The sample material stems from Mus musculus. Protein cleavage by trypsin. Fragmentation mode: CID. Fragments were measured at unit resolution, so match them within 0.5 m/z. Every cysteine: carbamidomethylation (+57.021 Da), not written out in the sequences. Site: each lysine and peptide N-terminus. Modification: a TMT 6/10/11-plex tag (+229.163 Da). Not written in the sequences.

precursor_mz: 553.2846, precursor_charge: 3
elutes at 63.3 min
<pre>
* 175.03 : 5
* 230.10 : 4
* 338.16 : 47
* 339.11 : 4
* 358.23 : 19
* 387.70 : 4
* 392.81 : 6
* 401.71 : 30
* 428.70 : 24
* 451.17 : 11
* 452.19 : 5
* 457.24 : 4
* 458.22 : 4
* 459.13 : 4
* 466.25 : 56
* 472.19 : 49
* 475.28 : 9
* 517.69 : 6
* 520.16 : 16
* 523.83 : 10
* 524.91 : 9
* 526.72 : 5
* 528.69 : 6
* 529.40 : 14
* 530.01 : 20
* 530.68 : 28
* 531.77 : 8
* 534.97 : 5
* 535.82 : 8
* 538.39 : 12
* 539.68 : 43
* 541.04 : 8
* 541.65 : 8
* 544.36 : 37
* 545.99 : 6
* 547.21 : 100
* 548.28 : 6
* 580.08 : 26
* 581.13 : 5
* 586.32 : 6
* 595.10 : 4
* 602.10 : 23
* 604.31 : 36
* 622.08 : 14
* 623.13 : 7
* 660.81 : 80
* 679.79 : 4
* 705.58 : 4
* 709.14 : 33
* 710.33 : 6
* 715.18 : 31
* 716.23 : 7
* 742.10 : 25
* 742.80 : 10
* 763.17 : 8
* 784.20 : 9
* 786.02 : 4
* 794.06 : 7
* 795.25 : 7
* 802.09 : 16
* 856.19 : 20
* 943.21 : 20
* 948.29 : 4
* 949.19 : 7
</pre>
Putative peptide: NNSGLSFEELYR - secure
PTMs: only the fixed ones
Formula: C70[13C]4H113N18[15N]O24
Precursor error: +0.6 ppm
Matched intensity: 74%
Observed mass: 1656.832 Da
Annotated peaks: 175.03 is y1 | 338.16 is y2 | 358.23 is b5^2 | 401.71 is b6^2 | 428.70 is y6^2 | 451.17 is y3 | 452.19 is y3 iso1 | 466.25 is b7-H2O^2 | 472.19 is y7^2 | 475.28 is b7^2 | 528.69 is y8^2 | 530.68 is b8-H2O^2 | 539.68 is b8^2 | 547.21 is parent-H2O^3 | 580.08 is y4 | 581.13 is y4 iso1 | 595.10 is b9-H2O^2 | 602.10 is b4 | 604.31 is b9^2 | 660.81 is b10^2 | 709.14 is y5 | 710.33 is y5 iso1 | 715.18 is b5 | 716.23 is b5 iso1 | 742.10 is b11^2 | 784.20 is b6-H2O | 802.09 is b6 | 856.19 is y6 | 943.21 is y7 | 949.19 is b7